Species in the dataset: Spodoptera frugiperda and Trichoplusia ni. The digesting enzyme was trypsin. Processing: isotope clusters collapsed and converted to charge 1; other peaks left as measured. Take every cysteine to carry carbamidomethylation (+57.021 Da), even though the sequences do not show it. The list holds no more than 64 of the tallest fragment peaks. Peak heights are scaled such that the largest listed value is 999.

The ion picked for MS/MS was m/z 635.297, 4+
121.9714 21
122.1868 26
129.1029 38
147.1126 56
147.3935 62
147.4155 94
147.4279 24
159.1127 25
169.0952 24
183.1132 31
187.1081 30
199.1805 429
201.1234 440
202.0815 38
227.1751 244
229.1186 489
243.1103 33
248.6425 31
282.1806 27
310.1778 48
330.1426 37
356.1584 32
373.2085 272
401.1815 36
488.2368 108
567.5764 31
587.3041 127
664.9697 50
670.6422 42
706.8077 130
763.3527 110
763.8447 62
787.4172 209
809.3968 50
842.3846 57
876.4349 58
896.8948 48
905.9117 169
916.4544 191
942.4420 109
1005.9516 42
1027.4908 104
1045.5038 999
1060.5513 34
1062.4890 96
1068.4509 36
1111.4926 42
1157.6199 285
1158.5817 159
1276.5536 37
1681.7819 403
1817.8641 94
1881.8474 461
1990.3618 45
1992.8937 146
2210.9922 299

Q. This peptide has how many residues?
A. 22 residues long.

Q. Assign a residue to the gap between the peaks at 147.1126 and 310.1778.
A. A residue mass of 163.0633, that of tyrosine (Y), matches the observed gap of 163.0652.

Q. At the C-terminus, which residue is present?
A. K, lysine.

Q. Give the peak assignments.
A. {"147.1126": "y1", "310.1778": "y2", "706.8077": "y11^2+", "763.3527": "y12^2+", "1681.7819": "y14", "905.9117": "y15^2+", "1881.8474": "y16", "670.6422": "y17^3+", "1062.4890": "y18^2+", "2210.9922": "y19", "229.1186": "b2", "129.1029": "y1-H2O", "896.8948": "y15-H2O^2+", "1817.8641": "y16-CH4SO", "1992.8937": "y17-NH3", "201.1234": "a2", "330.1426": "internal SNQ", "401.1815": "internal SNQA"}

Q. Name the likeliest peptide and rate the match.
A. VEVSNQAEGVLHDTETKM[+15.9949]DEYK
How sure: 99%

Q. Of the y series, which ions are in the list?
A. y1, y2, y11, y12, y14, y15, y16, y17, y18 and y19.